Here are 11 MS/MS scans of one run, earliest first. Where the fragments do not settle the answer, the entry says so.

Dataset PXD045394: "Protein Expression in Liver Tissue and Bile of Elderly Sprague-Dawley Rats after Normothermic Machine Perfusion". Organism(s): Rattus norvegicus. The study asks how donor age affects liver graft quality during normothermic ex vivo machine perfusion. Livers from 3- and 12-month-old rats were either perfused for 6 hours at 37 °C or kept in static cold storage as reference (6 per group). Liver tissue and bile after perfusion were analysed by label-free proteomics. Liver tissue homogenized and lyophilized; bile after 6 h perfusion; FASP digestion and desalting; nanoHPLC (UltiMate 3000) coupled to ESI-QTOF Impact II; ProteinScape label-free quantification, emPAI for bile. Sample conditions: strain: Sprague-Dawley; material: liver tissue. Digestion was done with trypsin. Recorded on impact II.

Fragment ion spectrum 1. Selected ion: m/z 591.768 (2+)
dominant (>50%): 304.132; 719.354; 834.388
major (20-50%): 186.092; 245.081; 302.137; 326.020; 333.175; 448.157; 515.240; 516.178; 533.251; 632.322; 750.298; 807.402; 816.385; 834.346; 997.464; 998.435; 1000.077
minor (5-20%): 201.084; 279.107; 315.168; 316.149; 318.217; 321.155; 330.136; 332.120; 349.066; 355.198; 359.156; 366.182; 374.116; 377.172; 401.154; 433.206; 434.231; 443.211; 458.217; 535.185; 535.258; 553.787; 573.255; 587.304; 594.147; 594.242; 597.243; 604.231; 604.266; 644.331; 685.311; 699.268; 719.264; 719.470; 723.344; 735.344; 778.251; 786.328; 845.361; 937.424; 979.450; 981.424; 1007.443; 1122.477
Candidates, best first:
#1 ANYDSVEAGEK (confidence 99%)
Monoisotopic mass: 1181.5200 Da
Intensity explained: 30%
Protein match: Peroxisomal multifunctional enzyme type 2 (Hsd17b4, P97852)
Measured neutral mass: 1181.521 Da
Annotated peaks:
834.388	y8
719.354	y7
632.322	y6
816.385	y8-H2O
333.175	y3
515.240	y5-H2O
533.251	y5
979.450	y9-H2O
321.155	a3
316.149	y3-NH3
315.168	y3-H2O
332.120	b3-NH3

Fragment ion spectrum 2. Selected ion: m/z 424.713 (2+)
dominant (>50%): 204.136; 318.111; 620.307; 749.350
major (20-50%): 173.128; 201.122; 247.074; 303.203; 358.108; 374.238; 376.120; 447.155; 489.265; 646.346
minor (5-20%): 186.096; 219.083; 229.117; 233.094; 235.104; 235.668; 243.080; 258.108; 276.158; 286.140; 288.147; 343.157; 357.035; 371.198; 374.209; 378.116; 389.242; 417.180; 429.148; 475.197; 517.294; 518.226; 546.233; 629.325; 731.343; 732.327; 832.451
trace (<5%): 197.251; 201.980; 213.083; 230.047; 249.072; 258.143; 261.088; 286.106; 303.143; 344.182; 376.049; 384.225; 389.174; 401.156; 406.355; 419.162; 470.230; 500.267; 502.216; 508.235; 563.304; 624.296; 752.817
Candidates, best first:
#1 VEMDAVGK (confidence 99%)
Monoisotopic mass: 847.4110 Da
Intensity explained: 71%
Protein match: Carbamoyl-phosphate synthase [ammonia], mitochondrial (Cps1, P07756)
Measured neutral mass: 847.411 Da
Annotated peaks:
749.350	y7
620.307	y6
204.136	y2
318.111	MDA internal
489.265	y5
201.122	a2
247.074	MD internal
374.238	y4
358.108	EMD-H2O internal
376.120	EMD internal
303.203	y3
447.155	EMDA internal
229.117	b2
731.343	y7-H2O
243.080	EM-H2O internal
286.140	DAV internal
732.327	y7-NH3
518.226	a5
417.180	MDAV internal
233.094	EM-CO internal
546.233	b5
261.088	EM internal

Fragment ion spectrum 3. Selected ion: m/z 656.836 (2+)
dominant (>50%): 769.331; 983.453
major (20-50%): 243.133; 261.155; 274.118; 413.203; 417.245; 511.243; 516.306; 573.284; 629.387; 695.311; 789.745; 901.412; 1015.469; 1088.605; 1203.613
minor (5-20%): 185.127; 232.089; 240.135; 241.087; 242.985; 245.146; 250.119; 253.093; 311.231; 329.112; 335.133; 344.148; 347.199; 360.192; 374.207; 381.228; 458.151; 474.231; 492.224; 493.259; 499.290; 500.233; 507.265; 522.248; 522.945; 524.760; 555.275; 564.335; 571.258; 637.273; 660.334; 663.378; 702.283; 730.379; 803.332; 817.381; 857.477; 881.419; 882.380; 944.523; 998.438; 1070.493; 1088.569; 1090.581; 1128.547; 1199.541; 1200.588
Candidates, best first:
#1 IAINVNDPEAEK (confidence 80%)
Measured neutral mass: 1311.657 Da
Annotated peaks:
573.284	y5
1015.469	y9
901.412	y8
347.199	y3
185.127	b2
555.275	y5-H2O
1128.547	y10
998.438	y9-NH3

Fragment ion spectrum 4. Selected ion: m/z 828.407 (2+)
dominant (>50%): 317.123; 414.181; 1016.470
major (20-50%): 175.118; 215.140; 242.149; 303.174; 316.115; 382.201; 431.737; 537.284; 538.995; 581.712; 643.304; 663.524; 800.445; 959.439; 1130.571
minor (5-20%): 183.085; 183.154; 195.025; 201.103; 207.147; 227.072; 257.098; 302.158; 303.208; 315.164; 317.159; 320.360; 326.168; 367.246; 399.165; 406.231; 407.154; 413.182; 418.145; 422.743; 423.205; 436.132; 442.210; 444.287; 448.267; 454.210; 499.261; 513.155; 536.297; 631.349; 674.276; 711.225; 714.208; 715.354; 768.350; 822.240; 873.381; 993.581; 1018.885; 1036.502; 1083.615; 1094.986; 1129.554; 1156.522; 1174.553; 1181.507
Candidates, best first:
#1 MANPIIGNGGAPDTTAR (confidence 80%)
Measured neutral mass: 1654.799 Da
Annotated peaks:
1016.470	y11
317.123	b3
414.181	b4
175.118	y1
959.439	y10
643.304	y6-NH3
1129.554	y12
423.205	y9(2+)

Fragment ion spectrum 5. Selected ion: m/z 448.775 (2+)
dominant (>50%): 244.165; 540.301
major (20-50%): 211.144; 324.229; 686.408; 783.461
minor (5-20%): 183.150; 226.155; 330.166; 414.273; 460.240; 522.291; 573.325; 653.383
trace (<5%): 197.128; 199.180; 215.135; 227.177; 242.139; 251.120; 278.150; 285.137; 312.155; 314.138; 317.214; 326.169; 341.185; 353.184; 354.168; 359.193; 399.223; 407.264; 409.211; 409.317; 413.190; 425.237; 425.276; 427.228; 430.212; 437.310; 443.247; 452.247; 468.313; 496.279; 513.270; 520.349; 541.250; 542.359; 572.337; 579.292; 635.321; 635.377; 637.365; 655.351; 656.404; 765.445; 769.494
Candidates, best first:
#1 IPLLTDPK (confidence 99%)
Monoisotopic mass: 895.5379 Da
Intensity explained: 82%
Protein match: Epoxide hydrolase 1 (Ephx1, P07687)
Measured neutral mass: 895.535 Da
Annotated peaks:
244.165	y2
540.301	PLLTD internal
783.461	y7
686.408	y6
211.144	b2
324.229	b3
183.150	a2
573.325	y5
226.155	y2-H2O
653.383	b6
460.240	y4
330.166	LTD internal
199.180	LL-CO internal
359.193	y3
425.276	PLLT internal
443.247	LLTD internal
312.155	LTD-H2O internal
635.377	b6-H2O
227.177	LL internal
437.310	b4
409.317	a4
341.185	y3-H2O
765.445	y7-H2O
520.349	b5-H2O

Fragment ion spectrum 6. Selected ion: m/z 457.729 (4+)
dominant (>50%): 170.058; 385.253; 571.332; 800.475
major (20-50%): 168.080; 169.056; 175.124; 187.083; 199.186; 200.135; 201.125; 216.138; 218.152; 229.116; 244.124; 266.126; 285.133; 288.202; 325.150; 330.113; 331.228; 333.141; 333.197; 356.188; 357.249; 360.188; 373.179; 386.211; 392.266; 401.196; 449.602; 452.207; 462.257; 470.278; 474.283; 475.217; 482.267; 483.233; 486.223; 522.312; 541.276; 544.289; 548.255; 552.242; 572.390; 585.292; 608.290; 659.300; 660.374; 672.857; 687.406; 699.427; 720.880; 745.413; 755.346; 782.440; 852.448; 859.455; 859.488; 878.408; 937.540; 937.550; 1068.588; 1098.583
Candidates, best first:
#1 GSWGSGLDMHTKPWIR (confidence 99%)
Monoisotopic mass: 1826.8886 Da
Intensity explained: 18%
Measured neutral mass: 1826.887 Da
Annotated peaks:
571.332	y4
800.475	y6
937.540	y7
1068.588	y8
699.427	y5
474.283	y3
452.207	b13(3+)
288.202	y2
720.880	y12(2+)

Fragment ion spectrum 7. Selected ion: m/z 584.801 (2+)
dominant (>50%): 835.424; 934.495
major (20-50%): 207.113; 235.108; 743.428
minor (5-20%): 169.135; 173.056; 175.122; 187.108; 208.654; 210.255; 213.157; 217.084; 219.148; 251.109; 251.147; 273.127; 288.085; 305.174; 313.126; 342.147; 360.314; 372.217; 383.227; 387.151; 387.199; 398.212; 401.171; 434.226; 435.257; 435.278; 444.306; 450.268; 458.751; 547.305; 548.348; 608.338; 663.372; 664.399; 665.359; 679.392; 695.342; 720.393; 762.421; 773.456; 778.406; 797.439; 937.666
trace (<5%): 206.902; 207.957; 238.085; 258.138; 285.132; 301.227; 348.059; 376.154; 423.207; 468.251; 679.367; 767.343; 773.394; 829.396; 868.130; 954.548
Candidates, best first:
#1 SFVGDDIFLR (confidence 99%)
Monoisotopic mass: 1167.5924 Da
Intensity explained: 47%
Protein match: Glycogen phosphorylase, liver form (Pygl, P09811)
Measured neutral mass: 1167.587 Da
Annotated peaks:
934.495	y8
835.424	y7
207.113	a2
235.108	b2
778.406	y6
663.372	y5
435.278	y3
548.348	y4
175.122	y1
458.751	y8-H2O(2+)
387.151	VGDD internal
173.056	GD internal

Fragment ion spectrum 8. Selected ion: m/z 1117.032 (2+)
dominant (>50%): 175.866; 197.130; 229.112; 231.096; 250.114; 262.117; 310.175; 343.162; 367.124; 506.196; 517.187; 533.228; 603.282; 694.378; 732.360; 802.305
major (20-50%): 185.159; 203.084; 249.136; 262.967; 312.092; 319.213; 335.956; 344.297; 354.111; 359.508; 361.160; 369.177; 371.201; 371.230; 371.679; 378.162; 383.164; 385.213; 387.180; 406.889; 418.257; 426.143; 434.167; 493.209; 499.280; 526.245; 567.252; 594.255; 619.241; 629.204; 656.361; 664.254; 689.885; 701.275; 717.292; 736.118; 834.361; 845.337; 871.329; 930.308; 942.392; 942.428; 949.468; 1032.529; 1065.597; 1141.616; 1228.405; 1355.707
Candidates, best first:
#1 TEFNGDTITNTMTLGDIVYK (confidence 65%)
Measured neutral mass: 2232.049 Da
Annotated peaks:
231.096	b2
310.175	y2
694.378	y6
378.162	b3
1355.707	y12
664.254	b6

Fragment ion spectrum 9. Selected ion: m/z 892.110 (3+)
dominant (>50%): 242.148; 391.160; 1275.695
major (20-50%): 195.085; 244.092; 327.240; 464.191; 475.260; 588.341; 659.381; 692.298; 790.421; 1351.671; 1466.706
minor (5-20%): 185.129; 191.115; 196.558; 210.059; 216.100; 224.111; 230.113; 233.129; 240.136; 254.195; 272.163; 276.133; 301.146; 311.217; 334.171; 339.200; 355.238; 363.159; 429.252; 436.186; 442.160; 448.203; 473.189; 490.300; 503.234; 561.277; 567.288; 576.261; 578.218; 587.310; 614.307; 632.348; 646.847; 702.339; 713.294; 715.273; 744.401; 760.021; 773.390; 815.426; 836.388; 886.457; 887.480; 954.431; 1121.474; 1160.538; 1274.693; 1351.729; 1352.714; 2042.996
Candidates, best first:
#1 LAGLYNPGDGHIDPYSLTMALATGAR (confidence 90%)
Monoisotopic mass: 2673.3221 Da
Intensity explained: 31%
Protein match: Dimethylglycine dehydrogenase, mitochondrial (Dmgdh, Q63342)
Measured neutral mass: 2673.308 Da
Annotated peaks:
242.148	b3
659.381	y7
1466.706	y14
475.260	y5
327.240	a4
588.341	y6
790.421	y8
355.238	b4
702.339	b14-NH3(2+)
185.129	b2
2042.996	y20
1160.538	y22(2+)
1351.729	y13
230.113	ATG internal
632.348	b6
773.390	y8-NH3
886.457	precursor-NH3(3+)

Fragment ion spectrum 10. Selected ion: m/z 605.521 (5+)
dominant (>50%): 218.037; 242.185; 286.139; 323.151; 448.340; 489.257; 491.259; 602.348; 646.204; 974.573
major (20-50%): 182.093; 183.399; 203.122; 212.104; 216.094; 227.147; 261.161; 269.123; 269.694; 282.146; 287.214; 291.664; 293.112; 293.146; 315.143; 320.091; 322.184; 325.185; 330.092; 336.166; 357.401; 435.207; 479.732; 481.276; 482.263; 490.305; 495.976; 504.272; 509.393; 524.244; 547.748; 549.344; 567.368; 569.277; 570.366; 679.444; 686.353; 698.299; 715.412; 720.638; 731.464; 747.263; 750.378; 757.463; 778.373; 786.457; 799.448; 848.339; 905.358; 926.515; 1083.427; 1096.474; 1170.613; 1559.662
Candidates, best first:
#1 LKPGGLLFFWEHVSEPQGSQALLWQR (confidence 90%)
Monoisotopic mass: 3022.5817 Da
Intensity explained: 17%
Protein match: Thiol S-methyltransferase TMT1B (Tmt1b, Q562C4)
Measured neutral mass: 3022.569 Da
Annotated peaks:
489.257	y3
602.348	y4
242.185	b2
679.444	b7
227.147	b5(2+)
549.344	b6-NH3
715.412	y5
750.378	y13(2+)
786.457	y6

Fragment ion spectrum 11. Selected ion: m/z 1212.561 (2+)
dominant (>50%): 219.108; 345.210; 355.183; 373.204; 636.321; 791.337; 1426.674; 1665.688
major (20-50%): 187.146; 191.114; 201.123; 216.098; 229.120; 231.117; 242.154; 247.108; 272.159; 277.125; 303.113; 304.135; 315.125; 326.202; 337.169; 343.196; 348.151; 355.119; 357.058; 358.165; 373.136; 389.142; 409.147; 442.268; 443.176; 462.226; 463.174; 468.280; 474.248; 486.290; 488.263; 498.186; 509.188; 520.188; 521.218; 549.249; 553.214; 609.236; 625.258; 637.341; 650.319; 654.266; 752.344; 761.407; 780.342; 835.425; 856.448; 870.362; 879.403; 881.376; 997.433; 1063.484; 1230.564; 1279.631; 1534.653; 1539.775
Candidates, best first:
#1 AFEYNMQIFSELDQAGSMLTK with an M+1 precursor (confidence 90%)
Monoisotopic mass: 2422.1185 Da
Intensity explained: 20%
Protein match: Heme oxygenase 2 (Hmox2, P23711)
Measured neutral mass: 2423.107 Da (M+1 peak)
Annotated peaks:
636.321	y6
1426.674	y13
219.108	b2
348.151	b3
835.425	y8
997.433	b8
1279.631	y12
191.114	a2
1539.775	y14
625.258	b5